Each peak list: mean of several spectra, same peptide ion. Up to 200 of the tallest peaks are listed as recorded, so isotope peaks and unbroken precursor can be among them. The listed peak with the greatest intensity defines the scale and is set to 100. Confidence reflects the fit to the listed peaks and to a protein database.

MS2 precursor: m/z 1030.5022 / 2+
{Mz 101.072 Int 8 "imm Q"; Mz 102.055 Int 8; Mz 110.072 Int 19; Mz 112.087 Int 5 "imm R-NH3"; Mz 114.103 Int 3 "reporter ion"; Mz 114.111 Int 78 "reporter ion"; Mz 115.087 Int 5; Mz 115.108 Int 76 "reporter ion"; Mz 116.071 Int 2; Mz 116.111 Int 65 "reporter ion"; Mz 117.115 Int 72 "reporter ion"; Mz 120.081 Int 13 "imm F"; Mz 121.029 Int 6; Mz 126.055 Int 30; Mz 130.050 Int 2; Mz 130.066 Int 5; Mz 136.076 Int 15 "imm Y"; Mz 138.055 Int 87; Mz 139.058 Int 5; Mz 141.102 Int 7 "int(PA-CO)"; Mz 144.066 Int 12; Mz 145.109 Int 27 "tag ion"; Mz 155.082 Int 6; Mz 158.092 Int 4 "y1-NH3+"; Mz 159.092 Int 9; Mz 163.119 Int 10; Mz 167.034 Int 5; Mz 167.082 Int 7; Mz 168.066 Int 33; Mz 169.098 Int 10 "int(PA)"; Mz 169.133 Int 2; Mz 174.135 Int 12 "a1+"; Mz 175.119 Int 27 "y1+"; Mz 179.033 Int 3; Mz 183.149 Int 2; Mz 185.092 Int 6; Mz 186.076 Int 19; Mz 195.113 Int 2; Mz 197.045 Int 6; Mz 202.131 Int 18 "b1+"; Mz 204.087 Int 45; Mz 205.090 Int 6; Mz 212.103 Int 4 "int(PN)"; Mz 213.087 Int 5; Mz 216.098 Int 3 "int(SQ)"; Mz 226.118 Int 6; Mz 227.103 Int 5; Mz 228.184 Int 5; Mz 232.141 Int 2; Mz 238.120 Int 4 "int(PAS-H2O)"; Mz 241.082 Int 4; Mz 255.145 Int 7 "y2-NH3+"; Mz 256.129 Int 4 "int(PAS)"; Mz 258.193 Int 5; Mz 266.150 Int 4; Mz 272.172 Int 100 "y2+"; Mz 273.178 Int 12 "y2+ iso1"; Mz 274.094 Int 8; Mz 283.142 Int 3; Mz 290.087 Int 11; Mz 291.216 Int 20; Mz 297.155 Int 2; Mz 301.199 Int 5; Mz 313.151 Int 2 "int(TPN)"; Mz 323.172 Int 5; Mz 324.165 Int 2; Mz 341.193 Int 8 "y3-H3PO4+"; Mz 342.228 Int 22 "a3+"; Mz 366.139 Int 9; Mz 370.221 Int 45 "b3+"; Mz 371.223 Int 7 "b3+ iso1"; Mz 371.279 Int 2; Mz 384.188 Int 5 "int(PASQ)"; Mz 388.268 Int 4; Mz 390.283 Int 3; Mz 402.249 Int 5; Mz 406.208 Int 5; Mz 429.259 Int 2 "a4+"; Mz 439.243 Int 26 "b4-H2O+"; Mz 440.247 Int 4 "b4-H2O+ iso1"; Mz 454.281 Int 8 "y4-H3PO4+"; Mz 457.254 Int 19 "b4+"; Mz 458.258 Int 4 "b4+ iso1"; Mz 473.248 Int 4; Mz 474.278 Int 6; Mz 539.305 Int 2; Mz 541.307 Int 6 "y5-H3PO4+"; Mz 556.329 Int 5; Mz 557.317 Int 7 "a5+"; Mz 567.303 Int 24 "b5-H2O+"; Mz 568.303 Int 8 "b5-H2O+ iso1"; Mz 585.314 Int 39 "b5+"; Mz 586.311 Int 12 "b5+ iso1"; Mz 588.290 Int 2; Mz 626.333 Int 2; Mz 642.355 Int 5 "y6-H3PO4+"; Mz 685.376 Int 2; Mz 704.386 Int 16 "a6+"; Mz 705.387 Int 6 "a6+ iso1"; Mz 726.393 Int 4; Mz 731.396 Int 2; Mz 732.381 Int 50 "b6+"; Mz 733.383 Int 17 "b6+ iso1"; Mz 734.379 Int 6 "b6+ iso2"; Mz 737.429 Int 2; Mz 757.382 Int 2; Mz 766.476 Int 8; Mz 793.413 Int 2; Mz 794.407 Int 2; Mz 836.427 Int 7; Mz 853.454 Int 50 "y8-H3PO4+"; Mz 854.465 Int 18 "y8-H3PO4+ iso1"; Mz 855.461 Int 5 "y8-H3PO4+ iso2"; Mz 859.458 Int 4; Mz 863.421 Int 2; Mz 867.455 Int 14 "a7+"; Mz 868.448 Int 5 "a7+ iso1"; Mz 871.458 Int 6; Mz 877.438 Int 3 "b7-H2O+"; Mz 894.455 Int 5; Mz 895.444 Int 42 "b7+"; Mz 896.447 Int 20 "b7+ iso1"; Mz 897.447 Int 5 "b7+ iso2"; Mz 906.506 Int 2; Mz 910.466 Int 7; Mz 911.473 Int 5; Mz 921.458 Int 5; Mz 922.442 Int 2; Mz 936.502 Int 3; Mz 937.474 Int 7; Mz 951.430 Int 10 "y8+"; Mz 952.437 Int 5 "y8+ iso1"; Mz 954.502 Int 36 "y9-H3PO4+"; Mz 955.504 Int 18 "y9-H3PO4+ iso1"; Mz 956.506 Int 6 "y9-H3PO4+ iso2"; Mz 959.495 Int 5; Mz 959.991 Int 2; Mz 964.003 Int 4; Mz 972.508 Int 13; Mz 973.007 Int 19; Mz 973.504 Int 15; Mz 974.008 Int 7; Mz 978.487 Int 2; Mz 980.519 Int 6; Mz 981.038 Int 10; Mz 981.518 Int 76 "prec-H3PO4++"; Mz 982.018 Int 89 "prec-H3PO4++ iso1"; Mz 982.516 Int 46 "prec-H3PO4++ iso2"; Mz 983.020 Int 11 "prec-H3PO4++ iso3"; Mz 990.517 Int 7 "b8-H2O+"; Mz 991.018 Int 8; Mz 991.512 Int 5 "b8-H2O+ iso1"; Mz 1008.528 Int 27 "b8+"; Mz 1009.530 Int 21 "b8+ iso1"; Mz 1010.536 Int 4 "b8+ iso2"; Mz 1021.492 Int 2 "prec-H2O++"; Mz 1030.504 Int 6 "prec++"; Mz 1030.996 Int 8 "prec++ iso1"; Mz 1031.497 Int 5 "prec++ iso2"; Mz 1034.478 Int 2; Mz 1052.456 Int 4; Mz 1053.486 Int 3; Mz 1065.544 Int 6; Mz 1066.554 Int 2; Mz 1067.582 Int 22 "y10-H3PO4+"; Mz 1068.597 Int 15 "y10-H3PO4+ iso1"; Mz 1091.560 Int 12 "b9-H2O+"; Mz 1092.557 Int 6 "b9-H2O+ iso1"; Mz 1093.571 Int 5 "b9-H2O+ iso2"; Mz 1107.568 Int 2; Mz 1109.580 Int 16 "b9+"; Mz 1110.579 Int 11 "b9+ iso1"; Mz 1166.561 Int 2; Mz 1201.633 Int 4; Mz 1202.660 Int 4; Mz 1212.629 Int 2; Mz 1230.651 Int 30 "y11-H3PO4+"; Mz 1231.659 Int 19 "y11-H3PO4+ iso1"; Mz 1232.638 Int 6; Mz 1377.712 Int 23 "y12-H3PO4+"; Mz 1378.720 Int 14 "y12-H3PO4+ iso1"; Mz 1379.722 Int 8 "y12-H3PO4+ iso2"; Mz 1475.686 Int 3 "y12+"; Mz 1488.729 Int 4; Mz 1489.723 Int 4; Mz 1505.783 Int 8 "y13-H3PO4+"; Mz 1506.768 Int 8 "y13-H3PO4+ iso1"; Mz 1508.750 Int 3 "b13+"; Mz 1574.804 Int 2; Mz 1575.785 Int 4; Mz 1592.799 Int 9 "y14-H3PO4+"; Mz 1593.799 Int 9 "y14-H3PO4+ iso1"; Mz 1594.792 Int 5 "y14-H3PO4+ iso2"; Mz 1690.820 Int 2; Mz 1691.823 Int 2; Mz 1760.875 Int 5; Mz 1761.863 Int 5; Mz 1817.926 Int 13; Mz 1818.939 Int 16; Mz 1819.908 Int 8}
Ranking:
1. [iTRAQ4plex]-GPASQFYITPNTSLS[Phospho]PR 0.98
PTMs: an iTRAQ 4-plex tag on the N-terminus and phosphorylation on S15
Calculated mass: 2058.9898 Da
Bond coverage: 11 of 16

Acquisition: In terms of species, the sample is from Mus musculus. MS2 fragmentation method: HCD.